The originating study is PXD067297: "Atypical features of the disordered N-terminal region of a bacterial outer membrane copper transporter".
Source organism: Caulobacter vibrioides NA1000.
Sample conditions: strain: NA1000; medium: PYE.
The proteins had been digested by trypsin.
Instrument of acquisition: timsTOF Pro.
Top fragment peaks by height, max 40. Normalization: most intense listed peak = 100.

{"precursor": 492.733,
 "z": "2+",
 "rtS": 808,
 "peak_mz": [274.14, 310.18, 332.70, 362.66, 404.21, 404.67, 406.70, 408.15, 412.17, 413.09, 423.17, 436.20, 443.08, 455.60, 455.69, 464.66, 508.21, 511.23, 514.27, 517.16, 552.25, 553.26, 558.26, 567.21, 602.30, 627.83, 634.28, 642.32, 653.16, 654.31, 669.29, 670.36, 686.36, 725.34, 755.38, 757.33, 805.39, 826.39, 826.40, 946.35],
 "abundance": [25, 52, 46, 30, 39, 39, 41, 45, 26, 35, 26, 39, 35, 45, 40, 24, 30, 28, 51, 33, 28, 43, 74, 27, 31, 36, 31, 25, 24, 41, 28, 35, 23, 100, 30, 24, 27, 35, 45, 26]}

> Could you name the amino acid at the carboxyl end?
Lysine [K].

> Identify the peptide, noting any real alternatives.
* GTTATGADYK (0.99)

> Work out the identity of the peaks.
y2 310.18
y5 553.26
y6 654.31
y7 725.34
y8 826.39

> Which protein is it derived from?
Glutathione S-transferase (CCNA_03068, A0A0H3CAN7), residues 35 to 44.

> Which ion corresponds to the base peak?
m/z 725.34 corresponds to y7, i.e. the last 7 residues (ATGADYK), charge 1+.

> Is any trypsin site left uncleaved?
Missed sites: 0.